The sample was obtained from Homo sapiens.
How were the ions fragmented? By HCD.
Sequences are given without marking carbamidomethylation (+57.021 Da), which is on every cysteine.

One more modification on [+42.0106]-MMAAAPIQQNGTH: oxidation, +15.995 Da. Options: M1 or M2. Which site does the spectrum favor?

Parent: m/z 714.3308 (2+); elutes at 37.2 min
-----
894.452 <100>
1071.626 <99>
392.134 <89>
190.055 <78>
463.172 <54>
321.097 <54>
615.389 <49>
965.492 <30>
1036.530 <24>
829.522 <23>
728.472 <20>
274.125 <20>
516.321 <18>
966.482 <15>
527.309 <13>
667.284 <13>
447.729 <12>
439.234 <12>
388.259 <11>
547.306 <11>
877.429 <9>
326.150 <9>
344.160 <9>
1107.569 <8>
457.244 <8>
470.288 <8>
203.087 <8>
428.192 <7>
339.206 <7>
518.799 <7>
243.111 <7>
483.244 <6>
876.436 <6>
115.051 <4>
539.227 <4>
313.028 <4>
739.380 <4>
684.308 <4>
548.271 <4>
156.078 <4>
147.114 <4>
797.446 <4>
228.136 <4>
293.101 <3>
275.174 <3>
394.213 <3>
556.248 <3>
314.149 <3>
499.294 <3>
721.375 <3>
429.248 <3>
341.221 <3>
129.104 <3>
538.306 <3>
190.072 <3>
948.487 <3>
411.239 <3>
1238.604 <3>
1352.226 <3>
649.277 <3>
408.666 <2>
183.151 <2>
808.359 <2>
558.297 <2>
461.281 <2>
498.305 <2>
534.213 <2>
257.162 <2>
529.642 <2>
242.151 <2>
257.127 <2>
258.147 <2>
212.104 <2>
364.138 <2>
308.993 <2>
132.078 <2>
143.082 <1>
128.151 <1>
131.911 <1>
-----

M1 fits b_1 at 190.055 and y_12 at 1238.604; the alternative, M2, fails to. The modification sits at M1, so the peptide is [+42.0106]-M[+15.9949]MAAAPIQQNGTH.

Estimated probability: 0.98
Assigned peaks: y_1 156.078; y_2 257.127; y_3 314.149; y_4 428.192; y_5 556.248; y_6 684.308; y_8 894.452; y_8^2+ 447.729; y_9 965.492; y_9^2+ 483.244; y_10 1036.530; y_11 1107.569; y_12 1238.604; b_1 190.055; b_2 321.097; b_3 392.134; b_4 463.172; b_5 534.213; y_5-NH3 539.227; y_6-NH3 667.284; y_8-H2O 876.436; y_8-NH3 877.429; a_2 293.101; a_3 364.138; int(AA) 143.082; int(MA) 203.087; int(IQ) 242.151; int(QN) 243.111; int(MAA) 274.125; int(PIQ) 339.206